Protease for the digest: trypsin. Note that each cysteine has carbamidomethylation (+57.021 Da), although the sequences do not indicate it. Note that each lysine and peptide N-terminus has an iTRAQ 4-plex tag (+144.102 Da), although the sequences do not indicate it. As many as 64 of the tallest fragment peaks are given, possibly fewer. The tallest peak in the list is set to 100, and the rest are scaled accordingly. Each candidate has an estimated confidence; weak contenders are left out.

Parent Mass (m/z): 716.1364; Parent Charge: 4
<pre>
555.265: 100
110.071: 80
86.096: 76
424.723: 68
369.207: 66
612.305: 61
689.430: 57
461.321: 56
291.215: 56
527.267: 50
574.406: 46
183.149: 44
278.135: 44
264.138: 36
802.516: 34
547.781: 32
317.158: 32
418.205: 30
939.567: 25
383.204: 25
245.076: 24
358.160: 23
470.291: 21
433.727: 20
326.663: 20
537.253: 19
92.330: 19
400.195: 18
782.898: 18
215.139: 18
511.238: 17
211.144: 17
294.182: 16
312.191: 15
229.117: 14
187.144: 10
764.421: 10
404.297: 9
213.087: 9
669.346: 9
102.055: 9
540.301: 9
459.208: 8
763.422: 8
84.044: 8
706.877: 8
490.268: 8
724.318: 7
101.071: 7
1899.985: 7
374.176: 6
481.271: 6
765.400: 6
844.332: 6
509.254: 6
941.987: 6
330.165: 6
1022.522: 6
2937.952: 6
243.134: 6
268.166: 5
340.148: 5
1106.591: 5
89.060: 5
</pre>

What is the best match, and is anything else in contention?
GDTHPLTLDEILDETQHLDIGLK
Certainty: very strong

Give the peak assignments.
b4 555.265
immonium H 110.071
immonium L/I 86.096
b7-H2O(2+) 424.723
b10(2+) 612.305
y5 689.430
y3 461.321
y1 291.215
a4 527.267
y4 574.406
int PL-CO 183.149
b4(2+) 278.135
y6 802.516
b9(2+) 547.781
b2 317.158
b3 418.205
y7 939.567
b6(2+) 383.204
int DE 245.076
int LDE 358.160
y7(2+) 470.291
b7(2+) 433.727
b5(2+) 326.663
b4-H2O 537.253
b3-H2O 400.195
b13(2+) 782.898
int LT 215.139
int PL 211.144
int PLT-H2O 294.182
int PLT 312.191
int LD 229.117
int LT-CO 187.144
y2 404.297
int PLTLDE 669.346
immonium E 102.055
int PLTLD 540.301
int TLDE 459.208
y12(2+) 763.422
immonium E-H2O 84.044
y11(2+) 706.877
b8(2+) 490.268
immonium Q 101.071
b8-H2O(2+) 481.271
b6 765.400
y15(2+) 941.987
int TLD 330.165
int EI 243.134
int LDE-H2O 340.148

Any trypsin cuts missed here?
There are none.

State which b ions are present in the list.
b2, b3, b4, b5, b6, b7, b8, b9, b10 and b13.

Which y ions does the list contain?
y1, y2, y3, y4, y5, y6, y7, y11, y12 and y15.

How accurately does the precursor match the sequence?
We calculate m/z 716.1338, so the error is +3.6 ppm.